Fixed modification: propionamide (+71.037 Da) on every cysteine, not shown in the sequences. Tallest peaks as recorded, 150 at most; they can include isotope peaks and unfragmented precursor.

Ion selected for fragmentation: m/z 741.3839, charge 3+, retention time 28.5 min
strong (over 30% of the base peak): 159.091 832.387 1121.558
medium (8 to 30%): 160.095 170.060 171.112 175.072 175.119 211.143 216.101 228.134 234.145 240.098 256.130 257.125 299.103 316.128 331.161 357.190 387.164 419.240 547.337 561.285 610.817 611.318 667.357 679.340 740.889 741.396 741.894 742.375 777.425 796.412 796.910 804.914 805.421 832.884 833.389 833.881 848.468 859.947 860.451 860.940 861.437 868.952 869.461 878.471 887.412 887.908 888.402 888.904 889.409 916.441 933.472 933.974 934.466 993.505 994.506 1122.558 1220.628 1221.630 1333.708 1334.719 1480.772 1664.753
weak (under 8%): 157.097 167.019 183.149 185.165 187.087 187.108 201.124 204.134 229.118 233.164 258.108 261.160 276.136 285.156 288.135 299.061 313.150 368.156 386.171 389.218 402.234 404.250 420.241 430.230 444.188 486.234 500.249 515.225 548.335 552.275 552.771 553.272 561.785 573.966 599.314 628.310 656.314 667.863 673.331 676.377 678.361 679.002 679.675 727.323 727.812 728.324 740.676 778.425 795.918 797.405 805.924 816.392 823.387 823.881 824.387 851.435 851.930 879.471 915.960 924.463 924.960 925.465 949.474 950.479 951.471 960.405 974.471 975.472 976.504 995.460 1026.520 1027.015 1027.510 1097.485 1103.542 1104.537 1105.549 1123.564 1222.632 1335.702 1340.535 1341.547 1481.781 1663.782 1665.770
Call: GIWEQQFLVQDTTEKPFR
Posterior probability: 0.90
Chemical formula: C102H152N26O30; Calculated mass: 2221.1168 Da; Precursor mass error: +5.9 ppm; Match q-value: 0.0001; Order taken from the database: G1-I2, P16-F17
Identified fragments: {"159.091": "Imm-W", "1121.558": "y9", "419.240": "y3", "1220.628": "y10", "993.505": "y8", "1122.558": "y9 M+1", "1221.630": "y10 M+1", "316.128": "int. WE", "860.451": "y7-H2O", "878.471": "y7", "933.472": "y15²⁺", "610.817": "y10²⁺", "667.357": "y11²⁺", "547.337": "y4", "160.095": "Imm-W M+1", "1333.708": "y11", "805.421": "y13²⁺ M+1", "796.412": "y13-NH3²⁺", "868.952": "y14²⁺", "357.190": "b3", "175.119": "y1", "994.506": "y8 M+1", "1334.719": "y11 M+1", "611.318": "y10²⁺ M+1", "933.974": "y15²⁺ M+1", "1480.772": "y12", "228.134": "int. VQ", "777.425": "y6", "561.285": "y9²⁺", "257.125": "int. QQ", "171.112": "b2", "240.098": "int. EQ-H2O", "804.914": "y13²⁺", "859.947": "y14-H2O²⁺", "796.910": "y13-NH3²⁺ M+1", "288.135": "int. WE-CO", "444.188": "int. WEQ", "667.863": "y11²⁺ M+1", "561.785": "y9²⁺ M+1", "233.164": "int. FL-CO", "1104.537": "y9-NH3", "676.377": "y5", "1481.781": "y12 M+1", "1026.520": "y16²⁺", "1222.632": "y10 M+2", "879.471": "y7 M+1", "486.234": "b4", "795.918": "y13-H2O²⁺", "1123.564": "y9 M+2", "389.218": "y6²⁺", "261.160": "int. FL", "552.771": "y9-NH3²⁺", "924.463": "y15-H2O²⁺", "1105.549": "y9-NH3 M+1", "1027.510": "y16²⁺ M+2", "924.960": "y15-H2O²⁺ M+1", "1027.015": "y16²⁺ M+1", "276.136": "int. QF", "553.272": "y9-NH3²⁺ M+1", "778.425": "y6 M+1", "552.275": "y9-H2O²⁺", "925.465": "y15-H2O²⁺ M+2", "805.924": "y13²⁺ M+2", "797.405": "y13-NH3²⁺ M+2", "1103.542": "y9-H2O", "258.108": "int. EQ", "548.335": "y4 M+1", "420.241": "y3 M+1"}

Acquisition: Proteolytic enzyme: trypsin. Instrument: Orbitrap Exploris 240; fragmentation: HCD.